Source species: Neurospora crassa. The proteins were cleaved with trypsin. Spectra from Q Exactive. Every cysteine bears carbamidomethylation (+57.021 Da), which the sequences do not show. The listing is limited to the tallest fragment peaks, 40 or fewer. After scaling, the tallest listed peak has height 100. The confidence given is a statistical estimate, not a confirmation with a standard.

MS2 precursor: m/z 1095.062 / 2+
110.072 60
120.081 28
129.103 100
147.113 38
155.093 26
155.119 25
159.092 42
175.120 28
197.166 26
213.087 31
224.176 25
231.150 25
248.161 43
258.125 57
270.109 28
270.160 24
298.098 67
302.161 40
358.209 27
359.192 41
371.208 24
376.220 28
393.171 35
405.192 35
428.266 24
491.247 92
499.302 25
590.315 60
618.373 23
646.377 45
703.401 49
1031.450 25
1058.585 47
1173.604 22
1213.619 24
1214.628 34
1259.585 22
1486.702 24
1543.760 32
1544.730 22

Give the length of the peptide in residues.
Number of residues: 20.

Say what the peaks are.
mz,ion
147.11,y1+
248.16,y2+
376.22,y3+
491.25,y4+
590.32,y5+
1058.59,y10+
1173.60,y11+
1543.76,y15+
428.27,b3+
499.30,b4+
646.38,b5+
129.10,y1-H2O+
358.21,y3-H2O+
359.19,y3-NH3+
224.18,b2-H2O+
618.37,a5+
213.09,int(PD)
258.13,int(WA)
270.11,int(GPD)
371.21,int(IWA)
405.19,int(WAF)
120.08,immonium F
159.09,immonium W

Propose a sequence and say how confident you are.
KIWAFGPDTN[Deamidated]GANLLVDQTK (confidence 98%)

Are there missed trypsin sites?
It contains 1, located after K1.

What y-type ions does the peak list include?
y1, y2, y3, y4, y5, y10, y11 and y15.

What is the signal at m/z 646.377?
The ion b5+ accounts for m/z 646.377: the first 5 residues (KIWAF), charge 1+.